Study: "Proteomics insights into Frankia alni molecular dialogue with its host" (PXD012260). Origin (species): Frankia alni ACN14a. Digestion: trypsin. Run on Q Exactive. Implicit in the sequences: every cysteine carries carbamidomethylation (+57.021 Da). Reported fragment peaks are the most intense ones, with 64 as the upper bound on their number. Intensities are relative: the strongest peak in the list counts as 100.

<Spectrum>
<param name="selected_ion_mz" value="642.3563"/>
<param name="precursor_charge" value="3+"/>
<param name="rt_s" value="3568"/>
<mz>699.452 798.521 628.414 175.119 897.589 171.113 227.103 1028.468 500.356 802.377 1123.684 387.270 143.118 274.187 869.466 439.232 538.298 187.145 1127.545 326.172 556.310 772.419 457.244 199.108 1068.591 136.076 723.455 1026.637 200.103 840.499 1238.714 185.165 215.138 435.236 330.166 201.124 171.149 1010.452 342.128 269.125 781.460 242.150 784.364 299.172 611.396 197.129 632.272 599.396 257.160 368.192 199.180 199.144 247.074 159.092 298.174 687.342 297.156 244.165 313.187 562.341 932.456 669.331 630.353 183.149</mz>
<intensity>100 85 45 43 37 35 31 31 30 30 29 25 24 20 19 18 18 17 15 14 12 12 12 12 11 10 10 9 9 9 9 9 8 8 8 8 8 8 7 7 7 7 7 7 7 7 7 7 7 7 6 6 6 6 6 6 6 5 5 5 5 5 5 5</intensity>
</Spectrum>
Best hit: VAAGGTVMDPEVVAQLLVR
Assignment confidence: almost certain, 99%
Not ruled out: none found
Mods: none
Calculated monoisotopic mass: 1924.0452 Da
Explained intensity: 79%
Bond coverage: 16 of 18
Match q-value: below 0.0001
From protein: Two-component system response regulator (FRAAL0089, Q0RUG9)
Protein's organism: Frankia alni
Neutral mass: 1924.047 Da
Residues whose order the peaks leave open: V1-A2, G5-T6
Annotation: a2 = 143.118, b2 = 171.113, int. VV-CO = 171.149, y1 = 175.119, int. PE-CO = 199.108, int. VV = 199.144, int. AQ = 200.103, int. TV = 201.124, int. PE = 227.103, b3 = 242.150, int. MD = 247.074, y2-NH3 = 257.160, y2 = 274.187, b4 = 299.172, int. AQL = 313.187, int. PEV = 326.172, int. DPE = 342.128, y3 = 387.270, b6-H2O = 439.232, b6 = 457.244, y4 = 500.356, b7-H2O = 538.298, b7 = 556.310, y10++ = 562.341, y5 = 628.414, y6 = 699.452, b9-H2O = 784.364, y7 = 798.521, b9 = 802.377, y17-NH3++ = 869.466, y8 = 897.589, b11-H2O = 1010.452, y9 = 1026.637, b11 = 1028.468, y10 = 1123.684, b12 = 1127.545, y11 = 1238.714